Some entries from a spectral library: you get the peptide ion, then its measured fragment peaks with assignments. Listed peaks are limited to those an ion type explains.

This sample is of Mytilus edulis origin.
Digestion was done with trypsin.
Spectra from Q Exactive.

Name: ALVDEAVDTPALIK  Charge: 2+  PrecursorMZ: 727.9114
102.055 (114) "Imm-E"; 129.102 (458) "y1-18"; 130.086 (302) "y1-17"; 147.112 (460) "y1"; 157.133 (704) "a2"
185.128 (999) "b2"; 260.196 (277) "y2"; 282.180 (238) "internal PAL"; 316.113 (422) "internal DEA"; 344.144 (89) "internal VDE"
415.180 (201) "internal VDEA"; 541.371 (449) "y5"; 642.414 (285) "y6"; 757.440 (283) "y7"; 856.503 (302) "y8"
927.545 (307) "y9"; 1171.608 (303) "y11"; 1172.605 (328) "y11 isotope"
Est. probability: 99%